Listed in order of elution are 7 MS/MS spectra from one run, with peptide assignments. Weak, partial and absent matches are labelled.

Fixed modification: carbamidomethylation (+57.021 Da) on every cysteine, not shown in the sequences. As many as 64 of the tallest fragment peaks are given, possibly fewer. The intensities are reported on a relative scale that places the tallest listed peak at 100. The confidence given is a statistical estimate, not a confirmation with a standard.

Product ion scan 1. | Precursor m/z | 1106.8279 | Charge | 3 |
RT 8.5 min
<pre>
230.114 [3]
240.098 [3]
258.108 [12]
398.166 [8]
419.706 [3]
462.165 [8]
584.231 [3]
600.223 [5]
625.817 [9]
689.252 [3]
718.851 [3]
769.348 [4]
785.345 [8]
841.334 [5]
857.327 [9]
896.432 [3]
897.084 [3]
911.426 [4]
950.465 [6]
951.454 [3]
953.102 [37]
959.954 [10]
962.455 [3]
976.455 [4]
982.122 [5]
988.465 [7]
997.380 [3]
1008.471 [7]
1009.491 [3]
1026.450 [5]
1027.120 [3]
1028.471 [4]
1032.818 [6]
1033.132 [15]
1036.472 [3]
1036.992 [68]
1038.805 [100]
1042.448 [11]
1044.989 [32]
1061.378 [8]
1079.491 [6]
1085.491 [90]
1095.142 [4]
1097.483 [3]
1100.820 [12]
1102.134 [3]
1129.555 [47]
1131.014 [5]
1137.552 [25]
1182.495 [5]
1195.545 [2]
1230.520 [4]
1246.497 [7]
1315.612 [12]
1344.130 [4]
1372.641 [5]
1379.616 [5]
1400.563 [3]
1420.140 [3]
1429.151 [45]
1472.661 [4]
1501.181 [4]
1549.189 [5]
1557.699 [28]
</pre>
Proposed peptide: no reliable match

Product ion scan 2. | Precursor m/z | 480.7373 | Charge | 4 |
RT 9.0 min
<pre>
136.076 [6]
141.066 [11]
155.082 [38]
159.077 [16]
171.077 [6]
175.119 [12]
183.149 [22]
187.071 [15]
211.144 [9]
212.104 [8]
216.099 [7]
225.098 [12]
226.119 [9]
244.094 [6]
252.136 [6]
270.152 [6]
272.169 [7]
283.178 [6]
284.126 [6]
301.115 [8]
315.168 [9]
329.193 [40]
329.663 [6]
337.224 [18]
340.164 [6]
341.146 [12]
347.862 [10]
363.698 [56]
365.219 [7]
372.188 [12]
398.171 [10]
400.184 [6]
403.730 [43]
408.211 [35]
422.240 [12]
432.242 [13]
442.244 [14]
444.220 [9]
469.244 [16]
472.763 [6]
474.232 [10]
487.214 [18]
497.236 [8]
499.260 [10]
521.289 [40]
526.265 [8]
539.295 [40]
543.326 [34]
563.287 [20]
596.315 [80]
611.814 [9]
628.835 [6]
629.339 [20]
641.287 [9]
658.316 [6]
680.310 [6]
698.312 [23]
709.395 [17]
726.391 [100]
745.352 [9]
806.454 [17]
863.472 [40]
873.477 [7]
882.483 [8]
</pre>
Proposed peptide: GDKGEPGGPGADGVPGKDGPR - 0.99
Intensity explained: 43%; Protein match: Collagen alpha-1(III) chain (COL3A1, P02461); Location: 741-761
Peaks accounted for:
175.119 y(1)+
272.169 y(2)+
329.193 y(3)+
444.220 y(4)+
629.339 y(6)+
315.168 y(6)++
726.391 y(7)+
363.698 y(7)++
882.483 y(9)+
499.260 y(10)++
563.287 y(12)++
611.814 y(13)++
408.211 y(13)+++
487.214 b(5)+
641.287 b(7)+
698.312 b(8)+
526.265 y(11)-NH3++
284.126 b(3)-NH3+
340.164 b(4)-H2O+
341.146 b(4)-NH3+
171.077 b(4)-NH3++
212.104 PGG internal
226.119 PGA internal
244.094 GAD internal
283.178 PGK internal
301.115 GADG internal
497.236 PGADGV internal

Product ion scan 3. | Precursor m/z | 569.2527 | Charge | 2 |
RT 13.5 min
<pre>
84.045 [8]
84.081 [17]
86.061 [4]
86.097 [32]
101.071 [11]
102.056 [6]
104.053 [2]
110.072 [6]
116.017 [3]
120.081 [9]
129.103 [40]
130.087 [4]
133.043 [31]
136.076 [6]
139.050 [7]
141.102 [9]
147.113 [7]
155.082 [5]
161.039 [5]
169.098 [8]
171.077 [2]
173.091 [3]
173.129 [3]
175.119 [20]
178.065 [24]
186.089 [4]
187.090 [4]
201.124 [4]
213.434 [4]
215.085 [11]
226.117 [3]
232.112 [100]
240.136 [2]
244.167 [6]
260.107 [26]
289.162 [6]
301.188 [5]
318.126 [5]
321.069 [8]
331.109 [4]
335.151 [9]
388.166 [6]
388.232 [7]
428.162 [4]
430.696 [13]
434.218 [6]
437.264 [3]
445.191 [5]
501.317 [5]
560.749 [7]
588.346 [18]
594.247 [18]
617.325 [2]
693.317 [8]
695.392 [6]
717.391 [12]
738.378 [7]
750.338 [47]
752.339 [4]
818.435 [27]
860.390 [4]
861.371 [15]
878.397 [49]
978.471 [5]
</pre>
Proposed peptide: CVQGVCVCR - 0.99
Intensity explained: 50%; Protein match: Tenascin-X (TNXB, P22105); Location: 228-236
Peaks accounted for:
175.119 y(1)+
335.151 y(2)+
434.218 y(3)+
594.247 y(4)+
693.317 y(5)+
750.338 y(6)+
878.397 y(7)+
260.107 b(2)+
388.166 b(3)+
445.191 b(4)+
318.126 y(2)-NH3+
861.371 y(7)-NH3+
428.162 b(4)-NH3+
133.043 a(1)+
232.112 a(2)+
186.089 QG internal
84.045 imm(Q-NH3)
101.071 imm(Q)
Probable co-eluting peptide: CCTESLVNR (2+, m/z 569.75): y(2)+ 289.162, b(2)+ 321.069, y(3)+ 388.232, y(4)+ 501.317, y(5)+ 588.346, y(6)+ 717.391, y(7)+ 818.435, y(8)+ 978.471

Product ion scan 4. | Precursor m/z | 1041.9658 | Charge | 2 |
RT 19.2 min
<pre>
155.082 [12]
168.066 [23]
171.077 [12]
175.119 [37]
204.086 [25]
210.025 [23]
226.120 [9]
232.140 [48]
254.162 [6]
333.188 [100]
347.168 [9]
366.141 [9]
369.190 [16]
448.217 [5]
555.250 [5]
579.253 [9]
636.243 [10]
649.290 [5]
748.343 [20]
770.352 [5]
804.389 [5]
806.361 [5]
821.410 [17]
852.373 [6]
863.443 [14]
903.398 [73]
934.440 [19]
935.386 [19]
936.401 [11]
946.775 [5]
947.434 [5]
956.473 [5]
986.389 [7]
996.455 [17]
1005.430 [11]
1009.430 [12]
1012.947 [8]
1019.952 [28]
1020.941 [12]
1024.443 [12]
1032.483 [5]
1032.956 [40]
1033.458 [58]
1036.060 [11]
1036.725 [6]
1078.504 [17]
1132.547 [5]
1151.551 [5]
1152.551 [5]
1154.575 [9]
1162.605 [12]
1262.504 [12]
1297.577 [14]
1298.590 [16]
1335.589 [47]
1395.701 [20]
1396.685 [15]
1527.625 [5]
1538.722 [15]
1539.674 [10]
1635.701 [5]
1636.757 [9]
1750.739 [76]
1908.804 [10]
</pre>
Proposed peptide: ATATSCRPCPCPYIDASR - 0.90
Intensity explained: 44%; Protein match: Basement membrane-specific heparan sulfate proteoglycan core protein (HSPG2, P98160); Location: 806-823
Peaks accounted for:
175.119 y(1)+
333.188 y(3)+
448.217 y(4)+
821.410 y(7)+
1078.504 y(9)+
1335.589 y(11)+
748.343 b(7)+
1005.430 b(9)+
1262.504 b(11)+
1635.701 b(14)+
1750.739 b(15)+
1908.804 b(17)+
804.389 y(7)-NH3+
155.082 b(2)-H2O+
226.120 b(3)-H2O+
1032.956 parent-H2O++
1033.458 parent-NH3++
254.162 RP internal

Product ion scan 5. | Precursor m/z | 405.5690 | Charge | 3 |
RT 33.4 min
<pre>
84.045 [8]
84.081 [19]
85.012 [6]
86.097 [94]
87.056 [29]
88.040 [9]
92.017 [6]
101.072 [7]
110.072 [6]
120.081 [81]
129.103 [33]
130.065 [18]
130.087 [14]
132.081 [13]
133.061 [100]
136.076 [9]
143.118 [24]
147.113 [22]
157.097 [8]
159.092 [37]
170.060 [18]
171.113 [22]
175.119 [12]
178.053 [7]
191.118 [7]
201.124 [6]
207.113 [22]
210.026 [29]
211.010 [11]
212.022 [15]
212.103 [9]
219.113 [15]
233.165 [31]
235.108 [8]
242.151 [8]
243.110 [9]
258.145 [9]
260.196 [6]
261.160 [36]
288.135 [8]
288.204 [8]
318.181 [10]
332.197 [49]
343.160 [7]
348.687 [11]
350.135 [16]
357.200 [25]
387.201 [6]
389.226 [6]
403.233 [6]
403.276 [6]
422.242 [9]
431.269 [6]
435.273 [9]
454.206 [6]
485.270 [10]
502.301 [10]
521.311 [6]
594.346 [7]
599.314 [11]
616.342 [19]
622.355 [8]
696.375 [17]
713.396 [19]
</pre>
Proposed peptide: LFAVAPNQNLK - 0.99
Intensity explained: 60%; Protein match: Collagen alpha-2(VI) chain (COL6A2, P12110); Location: 187-197
Peaks accounted for:
147.113 y(1)+
260.196 y(2)+
616.342 y(5)+
357.200 y(6)++
261.160 b(2)+
332.197 b(3)+
431.269 b(4)+
502.301 b(5)+
713.396 b(7)+
129.103 y(1)-H2O+
130.087 y(1)-NH3+
485.270 y(4)-NH3+
599.314 y(5)-NH3+
348.687 y(6)-NH3++
696.375 b(7)-NH3+
233.165 a(2)+
143.118 AV-CO internal
171.113 AV internal
191.118 FA-CO internal
212.103 PN internal
219.113 FA internal
242.151 AVA internal
243.110 NQ internal
318.181 FAV internal
454.206 PNQN internal
84.045 imm(Q-NH3)
84.081 imm(K-NH3)
86.097 imm(L/I)
87.056 imm(N)
101.072 imm(Q)
120.081 imm(F)

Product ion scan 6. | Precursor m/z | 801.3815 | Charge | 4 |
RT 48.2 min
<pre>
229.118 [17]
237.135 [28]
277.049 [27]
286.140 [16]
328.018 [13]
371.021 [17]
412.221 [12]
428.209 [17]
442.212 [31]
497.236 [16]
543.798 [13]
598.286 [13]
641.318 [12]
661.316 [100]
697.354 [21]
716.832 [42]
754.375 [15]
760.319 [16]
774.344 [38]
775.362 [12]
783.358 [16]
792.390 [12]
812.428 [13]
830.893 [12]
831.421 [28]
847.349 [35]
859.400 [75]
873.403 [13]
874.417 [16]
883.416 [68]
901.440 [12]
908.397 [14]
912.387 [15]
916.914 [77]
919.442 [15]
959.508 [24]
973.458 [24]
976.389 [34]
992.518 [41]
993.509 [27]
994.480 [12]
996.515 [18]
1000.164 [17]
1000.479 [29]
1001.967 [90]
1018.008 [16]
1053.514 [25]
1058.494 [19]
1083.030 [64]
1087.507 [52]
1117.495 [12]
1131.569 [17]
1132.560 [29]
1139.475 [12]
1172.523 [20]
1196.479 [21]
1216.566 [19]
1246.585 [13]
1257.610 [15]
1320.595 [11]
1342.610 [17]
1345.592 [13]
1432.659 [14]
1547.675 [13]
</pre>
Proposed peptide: GFPGEKGEVGEIGLDGLDGEDGDKGLPGSSGEK - 0.90
Intensity explained: 47%; Protein match: Collagen alpha-3(VI) chain (COL6A3, P12111); Location: 2098-2130
Peaks accounted for:
661.316 y(7)+
831.421 y(9)+
959.508 y(10)+
1131.569 y(12)+
1246.585 y(13)+
1432.659 y(15)+
716.832 y(15)++
1547.675 y(16)+
774.344 y(16)++
830.893 y(17)++
859.400 y(18)++
916.914 y(19)++
973.458 y(20)++
1001.967 y(21)++
1058.494 y(22)++
901.440 b(9)+
1087.507 b(11)+
1257.610 b(13)+
908.397 y(19)-NH3++
442.212 b(9)-H2O++
229.118 EV internal
286.140 GEV internal
412.221 PGEK internal
598.286 PGEKGE internal

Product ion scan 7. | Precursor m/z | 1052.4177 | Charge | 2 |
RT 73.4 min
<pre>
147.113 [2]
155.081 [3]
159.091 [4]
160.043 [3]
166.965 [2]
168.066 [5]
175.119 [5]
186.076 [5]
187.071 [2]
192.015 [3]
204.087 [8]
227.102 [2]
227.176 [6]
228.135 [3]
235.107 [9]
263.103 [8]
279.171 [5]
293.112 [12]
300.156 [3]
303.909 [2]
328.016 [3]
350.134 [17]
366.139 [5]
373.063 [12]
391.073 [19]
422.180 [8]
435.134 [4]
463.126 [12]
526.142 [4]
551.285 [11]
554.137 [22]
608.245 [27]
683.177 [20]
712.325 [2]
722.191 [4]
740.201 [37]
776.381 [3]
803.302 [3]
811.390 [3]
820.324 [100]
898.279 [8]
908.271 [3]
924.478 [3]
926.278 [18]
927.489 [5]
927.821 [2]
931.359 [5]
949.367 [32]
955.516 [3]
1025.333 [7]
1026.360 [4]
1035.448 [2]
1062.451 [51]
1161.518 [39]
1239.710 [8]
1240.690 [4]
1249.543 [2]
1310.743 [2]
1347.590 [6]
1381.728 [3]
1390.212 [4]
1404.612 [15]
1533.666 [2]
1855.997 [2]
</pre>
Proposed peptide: CSCYEGWVLEPDGESCR - 0.99
Intensity explained: 52%; Protein match: Prolow-density lipoprotein receptor-related protein 1 (LRP1, Q07954); Location: 1246-1262
Peaks accounted for:
175.119 y(1)+
422.180 y(3)+
608.245 y(5)+
820.324 y(7)+
949.367 y(8)+
1062.451 y(9)+
1161.518 y(10)+
1347.590 y(11)+
1404.612 y(12)+
1533.666 y(13)+
803.302 y(7)-NH3+
931.359 y(8)-H2O+
187.071 EG internal
227.102 EP internal
293.112 YE internal
350.134 YEG internal
159.091 imm(W)

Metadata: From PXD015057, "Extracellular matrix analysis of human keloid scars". Sample: Homo sapiens. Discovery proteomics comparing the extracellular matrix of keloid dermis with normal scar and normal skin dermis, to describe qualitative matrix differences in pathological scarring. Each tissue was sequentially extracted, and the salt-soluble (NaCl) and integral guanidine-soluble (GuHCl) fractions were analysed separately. Sample details: material: dermis (de-epithelialized skin); extract: 0.5 M sodium chloride (loosely bound ECM fraction). Proteins were digested with trypsin. Mass spectrometer used: Q Exactive.